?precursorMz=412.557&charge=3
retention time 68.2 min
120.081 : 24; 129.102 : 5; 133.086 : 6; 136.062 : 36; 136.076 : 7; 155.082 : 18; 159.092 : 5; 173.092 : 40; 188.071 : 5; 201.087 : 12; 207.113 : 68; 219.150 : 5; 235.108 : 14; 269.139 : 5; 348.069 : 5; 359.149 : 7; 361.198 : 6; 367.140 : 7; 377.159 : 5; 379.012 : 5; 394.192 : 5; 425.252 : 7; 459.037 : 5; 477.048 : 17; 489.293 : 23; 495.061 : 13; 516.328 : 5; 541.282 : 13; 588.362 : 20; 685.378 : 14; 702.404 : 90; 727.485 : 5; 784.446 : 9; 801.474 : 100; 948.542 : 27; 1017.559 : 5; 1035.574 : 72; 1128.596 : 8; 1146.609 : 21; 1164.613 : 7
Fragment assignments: 361.20 y2 +RW, 489.29 y3 +K, 588.36 y4 +V, 702.40 y5 +N, 801.47 y6 +V, 948.54 y7 +F, 1035.57 y8 +S, 1164.61 y9 +E, 201.09 b2 +AE, 685.38 y5-17, 784.45 y6-17, 1017.56 y8-18, 1146.61 y9-18, 173.09 a2, 207.11 internal SF-28, 235.11 internal SF, 120.08 Imm-F, 159.09 Imm-W
Peptide call: AESFVNVKRW
How sure: firm, 99%
Modifications: none
Elemental formula: C57H86N16O15
Theoretical neutral mass: 1234.6459 Da
Explained intensity: 74%
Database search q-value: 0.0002
Protein match: Ras-related protein Rab-35 (RAB35, Q15286)
Position in protein: 93-102
Taxon: Homo sapiens
Neutral mass: 1234.649 Da

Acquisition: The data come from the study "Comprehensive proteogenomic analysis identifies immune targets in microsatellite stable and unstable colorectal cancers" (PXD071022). The sample derives from Homo sapiens. Recorded for this sample: material: primary tumor tissue (colon); clinical group: colorectal signet ring cell carcinoma; extract: HLA class I peptides (W6/32 immunoprecipitation). Undigested sample; no protease applied. Instrument used: Orbitrap Ascend.